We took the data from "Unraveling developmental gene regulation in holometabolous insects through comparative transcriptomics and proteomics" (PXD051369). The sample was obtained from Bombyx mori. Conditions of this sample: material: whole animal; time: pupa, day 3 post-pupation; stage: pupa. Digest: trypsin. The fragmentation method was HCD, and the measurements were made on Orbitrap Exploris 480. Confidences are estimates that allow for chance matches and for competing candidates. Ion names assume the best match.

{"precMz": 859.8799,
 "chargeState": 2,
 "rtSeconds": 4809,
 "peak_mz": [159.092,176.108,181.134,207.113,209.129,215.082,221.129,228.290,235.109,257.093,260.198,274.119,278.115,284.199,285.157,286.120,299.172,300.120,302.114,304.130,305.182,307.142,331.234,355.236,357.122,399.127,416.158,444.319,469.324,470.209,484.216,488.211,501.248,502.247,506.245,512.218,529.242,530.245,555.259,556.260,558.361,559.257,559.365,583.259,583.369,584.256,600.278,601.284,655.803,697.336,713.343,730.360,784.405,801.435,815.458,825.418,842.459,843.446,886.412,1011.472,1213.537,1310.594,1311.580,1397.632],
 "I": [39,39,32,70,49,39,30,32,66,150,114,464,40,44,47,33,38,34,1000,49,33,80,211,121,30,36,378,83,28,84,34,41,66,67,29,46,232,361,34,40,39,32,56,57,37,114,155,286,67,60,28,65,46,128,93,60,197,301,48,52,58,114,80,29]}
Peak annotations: 159.092 [immonium W], 207.113 [a(2)+], 235.109 [b(2)+], 304.130 [b(3)-H2O+], 307.142 [y(2)+], 470.209 [y(3)+], 488.211 [b(5)-H2O+], 506.245 [y(7)++], 655.803 [y(10)++], 697.336 [y(5)+], 1011.472 [y(7)+], 1213.537 [y(9)+], 1310.594 [y(10)+], 1397.632 [y(11)+]
First choice: FSSSPSDWQNLYC[Carbamidomethyl]K
Probability: 0.90
PTMs: carbamidomethylation on C13
Theoretical neutral mass: 1717.7406 Da
Precursor error: +2.7 ppm
Bond coverage: 8 of 13
Protein match: EF-hand domain-containing protein (A0A8R1WMR1)
Location: 88-101
Protein's organism: Bombyx mori
Observed mass: 1717.745 Da